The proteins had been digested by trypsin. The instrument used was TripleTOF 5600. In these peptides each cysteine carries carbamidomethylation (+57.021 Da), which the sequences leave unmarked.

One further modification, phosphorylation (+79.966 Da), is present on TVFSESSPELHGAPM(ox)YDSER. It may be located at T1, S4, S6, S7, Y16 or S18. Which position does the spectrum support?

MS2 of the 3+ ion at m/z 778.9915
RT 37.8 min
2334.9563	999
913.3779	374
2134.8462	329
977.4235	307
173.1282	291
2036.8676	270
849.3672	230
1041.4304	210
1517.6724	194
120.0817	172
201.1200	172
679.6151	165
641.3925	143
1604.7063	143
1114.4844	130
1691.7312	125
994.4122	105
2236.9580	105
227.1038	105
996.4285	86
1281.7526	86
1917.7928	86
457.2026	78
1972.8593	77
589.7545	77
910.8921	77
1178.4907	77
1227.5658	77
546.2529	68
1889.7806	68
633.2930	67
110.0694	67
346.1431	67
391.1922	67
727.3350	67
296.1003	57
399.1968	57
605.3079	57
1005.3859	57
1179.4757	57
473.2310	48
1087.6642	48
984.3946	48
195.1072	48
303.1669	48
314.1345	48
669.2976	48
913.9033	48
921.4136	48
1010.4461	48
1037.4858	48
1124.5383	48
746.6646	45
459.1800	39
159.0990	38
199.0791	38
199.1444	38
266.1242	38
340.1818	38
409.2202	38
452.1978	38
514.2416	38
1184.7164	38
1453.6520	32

Agreement with y16(2+) at 910.8921 and y15 at 1691.7312 is found for S4 but not for S6. The ions b2 at 201.1200 and y18 at 2134.8462 fit S4 and not T1. It is S4, and not S7, that fits y16(2+) at 910.8921, y14 at 1604.7063 and y15 at 1691.7312. The modification is placed on S4, which gives TVFS(ph)ESSPELHGAPM(ox)YDSER.

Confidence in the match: good
Interpreted peaks: 391.1922: y3, 913.3779: y7, 1041.4304: y9, 1178.4907: y10, 589.7545: y10(2+), 1517.6724: y13, 1604.7063: y14, 1691.7312: y15, 910.8921: y16(2+), 2134.8462: y18, 201.1200: b2, 1889.7806: y17-H3PO4, 2036.8676: y18-H3PO4, 546.2529: b5-H3PO4, 633.2930: b6-H3PO4, 173.1282: a2, 2334.9563: parent, 227.1038: internal PE, 266.1242: internal HGA, 314.1345: internal SPE, 605.3079: internal PELHGA, 110.0694: imm. H, 120.0817: imm. F